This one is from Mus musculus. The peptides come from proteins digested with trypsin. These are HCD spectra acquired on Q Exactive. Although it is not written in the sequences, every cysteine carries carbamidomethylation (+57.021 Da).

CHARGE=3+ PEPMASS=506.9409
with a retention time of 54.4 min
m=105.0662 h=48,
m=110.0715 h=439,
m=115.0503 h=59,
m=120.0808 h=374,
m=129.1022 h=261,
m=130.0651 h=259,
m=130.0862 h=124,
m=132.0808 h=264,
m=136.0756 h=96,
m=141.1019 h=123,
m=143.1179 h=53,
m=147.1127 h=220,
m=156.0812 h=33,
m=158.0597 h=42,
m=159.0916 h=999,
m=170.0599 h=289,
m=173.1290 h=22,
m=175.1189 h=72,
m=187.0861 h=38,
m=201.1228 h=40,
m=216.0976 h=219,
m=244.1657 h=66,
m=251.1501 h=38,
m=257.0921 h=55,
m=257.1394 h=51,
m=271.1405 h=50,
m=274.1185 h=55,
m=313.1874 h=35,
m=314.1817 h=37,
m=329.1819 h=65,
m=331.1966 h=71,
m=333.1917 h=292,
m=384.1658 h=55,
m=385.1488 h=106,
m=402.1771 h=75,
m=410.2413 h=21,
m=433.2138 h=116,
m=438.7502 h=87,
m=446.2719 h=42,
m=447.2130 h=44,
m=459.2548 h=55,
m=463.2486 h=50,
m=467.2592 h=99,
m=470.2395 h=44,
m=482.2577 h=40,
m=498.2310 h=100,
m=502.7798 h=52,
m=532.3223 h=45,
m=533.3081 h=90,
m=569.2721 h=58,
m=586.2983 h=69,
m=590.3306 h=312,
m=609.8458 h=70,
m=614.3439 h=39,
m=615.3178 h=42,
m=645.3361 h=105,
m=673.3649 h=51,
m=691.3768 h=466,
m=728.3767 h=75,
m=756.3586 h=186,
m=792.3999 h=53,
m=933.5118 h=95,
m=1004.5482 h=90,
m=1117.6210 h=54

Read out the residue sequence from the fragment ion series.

The neutral mass calculated from the precursor m/z 506.9409 and charge 3+ is 1517.801 Da.

From the C-terminus, the y series, with water plus one proton (19.018) as its origin:
y1 147.1127: +128.0949 = K
y2 333.1917: +186.0790 = W
y3 446.2719: +113.0802 = L/I
y4 533.3081: +87.0362 = S
y5 590.3306: +57.0225 = G
y6 691.3768: +101.0462 = T
y? 933.5118: +242.1350 = possibly E + L/I, or K + N
y? 1004.5482: +71.0364 = A
Difference between MH+ and the last y ion: 514.26 = a stretch that the mass alone does not identify

In the b series, reading runs from the N-terminus and begins at a proton (1.007):
b2 274.1185: +273.1112 = possibly C(+57.02) + L/I, or S + W
b3 402.1771: +128.0586 = Q
b5 586.2983: +184.1212 = possibly A + L/I

From b 402.1771, y 1004.5482 and the neutral mass: 113.09 = L/I

Together the steps give (273.1112 Da)QLA(242.1350 Da)TGSLWK, with each open stretch written as its mass. Leu and Ile weigh the same, so both are written L.

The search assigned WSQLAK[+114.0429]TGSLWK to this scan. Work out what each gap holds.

273.1112 Da is WS, whose residues add up to 273.111.
242.1350 Da is K[+114.0429], whose residues add up to 242.138.
Its calculated mass is 1517.799 Da, and the precursor gives 1517.801.

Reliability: 0.99
Assigned peaks: y1-H2O = 129.1022 | y1-NH3 = 130.0862 | y1 = 147.1127 | immonium W = 159.0916 | internal SL-CO = 173.1290 | internal SL = 201.1228 | internal SQ = 216.0976 | b2 = 274.1185 | internal QLA = 313.1874 | internal AK[+114.0429] = 314.1817 | internal SQL = 329.1819 | y2 = 333.1917 | b3-H2O = 384.1658 | b3-NH3 = 385.1488 | b3 = 402.1771 | y3 = 446.2719 | y7++ = 467.2592 | b4-NH3 = 498.2310 | y8++ = 502.7798 | y4 = 533.3081 | b5-NH3 = 569.2721 | b5 = 586.2983 | y5 = 590.3306 | y10-H2O++ = 614.3439 | y6-H2O = 673.3649 | y6 = 691.3768 | y7 = 933.5118 | y8 = 1004.5482